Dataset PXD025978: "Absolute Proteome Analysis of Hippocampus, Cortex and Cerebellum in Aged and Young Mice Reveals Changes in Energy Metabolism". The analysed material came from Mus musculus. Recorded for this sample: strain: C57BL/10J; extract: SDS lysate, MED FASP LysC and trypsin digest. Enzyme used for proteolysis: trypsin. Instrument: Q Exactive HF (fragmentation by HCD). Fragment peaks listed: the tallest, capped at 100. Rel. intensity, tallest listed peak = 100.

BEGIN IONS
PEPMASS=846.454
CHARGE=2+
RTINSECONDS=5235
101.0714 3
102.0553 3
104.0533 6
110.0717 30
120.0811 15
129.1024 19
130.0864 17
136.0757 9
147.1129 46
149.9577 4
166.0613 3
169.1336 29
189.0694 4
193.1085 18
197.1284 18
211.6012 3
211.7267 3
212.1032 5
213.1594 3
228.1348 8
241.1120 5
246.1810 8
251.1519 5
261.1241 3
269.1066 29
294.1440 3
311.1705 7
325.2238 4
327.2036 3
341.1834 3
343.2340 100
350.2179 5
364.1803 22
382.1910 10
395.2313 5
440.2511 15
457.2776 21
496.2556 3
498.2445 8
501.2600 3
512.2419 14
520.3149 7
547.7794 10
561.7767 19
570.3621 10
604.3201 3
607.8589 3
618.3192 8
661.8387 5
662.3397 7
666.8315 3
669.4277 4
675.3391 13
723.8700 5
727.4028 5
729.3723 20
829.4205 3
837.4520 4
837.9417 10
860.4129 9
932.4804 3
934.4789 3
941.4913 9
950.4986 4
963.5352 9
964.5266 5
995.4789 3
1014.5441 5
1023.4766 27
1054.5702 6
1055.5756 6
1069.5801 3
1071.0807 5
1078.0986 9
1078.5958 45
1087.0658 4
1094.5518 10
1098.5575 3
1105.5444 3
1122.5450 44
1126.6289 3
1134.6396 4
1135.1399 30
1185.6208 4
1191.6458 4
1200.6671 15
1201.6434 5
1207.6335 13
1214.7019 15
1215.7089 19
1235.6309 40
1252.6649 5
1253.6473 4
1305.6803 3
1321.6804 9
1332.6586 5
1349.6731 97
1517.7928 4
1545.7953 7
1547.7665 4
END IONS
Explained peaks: {"147.1129": "y1+", "246.1810": "y2+", "343.2340": "y3+", "457.2776": "y4+", "570.3621": "y5+", "669.4277": "y6+", "963.5352": "y8+", "1191.6458": "y10+", "189.0694": "b2+", "501.2600": "b5+", "729.3723": "b7+", "860.4129": "b8+", "1023.4766": "b9+", "512.2419": "b9++", "1122.5450": "b10+", "561.7767": "b10++", "1235.6309": "b11+", "618.3192": "b11++", "1349.6731": "b12+", "675.3391": "b12++", "723.8700": "b13++", "1545.7953": "b14+", "129.1024": "y1-H2O+", "130.0864": "y1-NH3+", "325.2238": "y3-H2O+", "440.2511": "y4-NH3+", "666.8315": "b12-NH3++", "995.4789": "a9+", "1094.5518": "a10+", "1207.6335": "a11+", "1321.6804": "a12+", "1517.7928": "a14+", "837.4520": "parent-H2O++", "837.9417": "parent-NH3++", "169.1336": "int(PV-CO)", "197.1284": "int(PV)", "212.1032": "int(NP)", "213.1594": "int(VL)", "228.1348": "int(LN)", "311.1705": "int(NPV)", "327.2036": "int(VLN)", "104.0533": "imm. M", "136.0757": "imm. Y"}
Ranking:
- MGVGRLDMYVLNPVK (confidence 99%)
Monoisotopic mass: 1690.8899 Da | Cleavages seen: 10 of 14 | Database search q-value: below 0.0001 | Neutral mass: 1690.893 Da | Residues whose order the peaks leave open: M1-G2, V3-R5, L6-D7